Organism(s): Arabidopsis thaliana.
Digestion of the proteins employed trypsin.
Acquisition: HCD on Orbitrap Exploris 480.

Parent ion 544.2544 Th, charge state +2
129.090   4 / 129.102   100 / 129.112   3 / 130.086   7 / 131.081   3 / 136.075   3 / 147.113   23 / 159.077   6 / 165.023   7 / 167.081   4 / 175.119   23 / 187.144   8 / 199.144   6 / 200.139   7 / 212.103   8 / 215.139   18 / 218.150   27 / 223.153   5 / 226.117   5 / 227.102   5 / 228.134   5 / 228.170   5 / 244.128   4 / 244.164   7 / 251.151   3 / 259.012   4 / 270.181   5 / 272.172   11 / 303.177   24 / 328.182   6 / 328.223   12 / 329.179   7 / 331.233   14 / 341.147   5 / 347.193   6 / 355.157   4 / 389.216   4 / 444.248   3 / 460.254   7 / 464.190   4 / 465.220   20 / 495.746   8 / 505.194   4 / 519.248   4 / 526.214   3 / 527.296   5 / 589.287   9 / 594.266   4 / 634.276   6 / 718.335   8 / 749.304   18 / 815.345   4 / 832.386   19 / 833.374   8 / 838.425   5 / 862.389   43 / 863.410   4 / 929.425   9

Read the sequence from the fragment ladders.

With m/z 544.2544 and charge 2+, the precursor has a neutral mass of 1086.494 Da.

The y ladder begins at 19.018 (water plus a proton) and is read from the C-terminus:
y1 175.119: +156.101 = R
y3 389.216: +214.097 = a gap that fits D + V (order open)
y4 460.254: +71.038 = A
y5 589.287: +129.033 = E
y6 718.335: +129.048 = E
y7 832.386: +114.051 = N
y8 929.425: +97.039 = P
The whole peptide (MH+) lies 158.08 above the last y ion, matching a gap that fits A + S, or G + T (order open)

Sequence with mass gaps: {158.08}PNEEA{214.097}R.

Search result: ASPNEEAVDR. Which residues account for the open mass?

AS weighs 158.069, for the gap of 158.08.
VD weighs 214.095, for the gap of 214.097.
Peptide mass: 1086.494 Da (calculated).

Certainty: 99%
Labelled peaks:
| m/z | ion |
|---|---|
| 175.119 | y1+ |
| 389.216 | y3+ |
| 460.254 | y4+ |
| 589.287 | y5+ |
| 718.335 | y6+ |
| 832.386 | y7+ |
| 929.425 | y8+ |
| 465.220 | y8++ |
| 159.077 | b2+ |
| 815.345 | y7-NH3+ |
| 131.081 | a2+ |
| 228.134 | a3+ |
| 129.112 | imm R |